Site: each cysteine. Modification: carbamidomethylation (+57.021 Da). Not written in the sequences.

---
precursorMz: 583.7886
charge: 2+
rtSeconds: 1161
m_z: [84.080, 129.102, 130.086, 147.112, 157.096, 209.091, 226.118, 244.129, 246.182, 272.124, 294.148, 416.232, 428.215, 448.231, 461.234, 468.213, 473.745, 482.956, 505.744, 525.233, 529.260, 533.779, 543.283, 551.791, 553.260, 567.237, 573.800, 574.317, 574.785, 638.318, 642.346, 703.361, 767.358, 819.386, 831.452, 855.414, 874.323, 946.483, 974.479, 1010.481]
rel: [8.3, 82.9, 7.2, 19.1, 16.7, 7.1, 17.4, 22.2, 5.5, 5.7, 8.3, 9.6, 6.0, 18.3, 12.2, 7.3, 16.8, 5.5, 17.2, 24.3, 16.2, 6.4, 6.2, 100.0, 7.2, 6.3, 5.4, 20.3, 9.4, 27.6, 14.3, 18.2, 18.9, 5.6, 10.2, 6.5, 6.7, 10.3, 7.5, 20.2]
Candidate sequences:
#1 GVDKELGSSM(+15.99)K (almost certain)
Modified residues: oxidation on M10 | Chemical formula: C47H83N13O19S | Calculated monoisotopic mass: 1165.5649 Da | Precursor mass error: -1.9 ppm | Intensity explained: 86% | Neutral mass: 1165.563 Da | Order taken from the database: G1-V2
What each peak is: 84.080 -> immonium K-NH3 | 129.102 -> a2 | 130.086 -> y1-NH3 | 147.112 -> y1 | 157.096 -> b2 | 244.129 -> a3 | 272.124 -> b3 | 294.148 -> y2 | 416.232 -> y8-CH4SO^2 | 428.215 -> b9-H2O^2 | 448.231 -> y8^2 | 461.234 -> y5-CH4SO | 468.213 -> y4 | 473.745 -> y9-CH4SO^2 | 505.744 -> y9^2 | 525.233 -> y5 | 529.260 -> b5 | 551.791 -> precursor-CH4SO^2 | 574.317 -> y6-CH4SO | 574.785 -> precursor-H2O^2 | 638.318 -> y6 | 642.346 -> b6 | 703.361 -> y7-CH4SO | 767.358 -> y7 | 831.452 -> y8-CH4SO | 855.414 -> b9-H2O | 946.483 -> y9-CH4SO | 1010.481 -> y9

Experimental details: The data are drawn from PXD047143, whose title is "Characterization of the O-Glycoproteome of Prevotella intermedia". The sample was taken from Prevotella intermedia ATCC 25611 = DSM 20706. Prevotella intermedia was fractionated into membrane, soluble, detergent-extracted inner membrane and outer membrane vesicle samples to characterise its O-glycoproteome. Some membrane and vesicle samples were partially deglycosylated with trifluoromethanesulfonic acid. Proteins were separated by SDS-PAGE into 12 gel segments, digested and analysed by LC-MS/MS. Sample details: strain: ATCC 25611. Proteins were proteolysed with trypsin. For these measurements the instrument was Orbitrap Fusion Lumos.